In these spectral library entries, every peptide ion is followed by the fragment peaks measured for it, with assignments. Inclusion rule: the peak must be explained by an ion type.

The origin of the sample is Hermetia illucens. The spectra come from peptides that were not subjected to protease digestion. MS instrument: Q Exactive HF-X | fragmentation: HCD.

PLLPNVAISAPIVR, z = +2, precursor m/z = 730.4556
141.102 : 32 [internal-AP-28]
143.118 : 45 [internal-VA-28]
169.098 : 84 [internal-AP]
171.113 : 31 [internal-VA]
175.119 : 54 [y1]
183.150 : 486 [a2]
211.144 : 999 [b2]
212.103 : 208 [internal-PN]
282.182 : 47 [internal-API]
311.172 : 151 [internal-PNV]
324.229 : 156 [b3]
382.208 : 90 [internal-PNVA]
424.259 : 28 [internal-LPNV]
467.298 : 42 [y4-17]
484.325 : 43 [y4]
495.292 : 48 [internal-PNVAI]
555.365 : 62 [y5]
568.844 : 60 [y11^2+]
642.395 : 224 [y6]
755.479 : 179 [y7]
826.516 : 319 [y8]
925.581 : 91 [y9]
1039.627 : 77 [y10]
1136.681 : 775 [y11]
1249.764 : 50 [y12]
Assignment confidence: firm, 99%

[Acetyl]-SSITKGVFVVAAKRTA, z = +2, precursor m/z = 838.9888
120.081 : 138 [imm. F]
173.092 : 745 [y2-18]
199.072 : 125 [b2-18]
201.124 : 131 [internal-SI]
230.150 : 487 [internal-TK]
302.171 : 196 [a3]
312.156 : 214 [b3-18]
330.167 : 257 [b3]
431.214 : 402 [b4]
616.328 : 123 [b6]
617.376 : 225 [y6]
623.891 : 181 [y12^2+]
674.414 : 154 [y13^2+]
715.405 : 154 [b7]
716.443 : 212 [y7]
815.513 : 211 [y8]
829.982 : 136 [p-18^2+]
962.578 : 551 [y9]
1061.653 : 162 [y10]
1118.670 : 999 [y11]
1246.773 : 269 [y12]
1347.818 : 325 [y13]
Assignment confidence: firm, 99%

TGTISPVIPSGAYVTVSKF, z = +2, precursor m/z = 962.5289
136.076 : 220 [imm. Y]
159.077 : 105 [b2]
169.134 : 272 [internal-PV-28]
197.129 : 451 [internal-PV]
201.124 : 100 [internal-IS]
216.134 : 183 [internal-SK]
242.114 : 338 [b3-18]
260.124 : 364 [b3]
284.160 : 330 [internal-SPV]
310.212 : 129 [internal-PVI]
355.198 : 157 [b4-18]
381.213 : 113 [y3]
442.231 : 211 [b5-18]
460.242 : 122 [b5]
476.214 : 149 [internal-PSGAY]
575.283 : 273 [internal-PSGAYV]
581.331 : 158 [y5]
638.352 : 149 [b7-18]
656.365 : 94 [b7]
751.437 : 96 [b8-18]
971.523 : 86 [y9]
1155.607 : 999 [y11]
1268.691 : 123 [y12]
1464.813 : 370 [y14]
1551.849 : 136 [y15]
Assignment confidence: firm, 99%

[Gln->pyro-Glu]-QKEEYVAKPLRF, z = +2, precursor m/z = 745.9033
120.081 : 999 [imm. F]
136.076 : 437 [imm. Y]
240.135 : 281 [b2]
351.166 : 166 [b3-18]
532.325 : 684 [y4]
660.417 : 214 [y5]
661.285 : 158 [b5]
731.457 : 535 [y6]
830.528 : 299 [y7]
959.485 : 179 [b8]
Assignment confidence: firm, 99%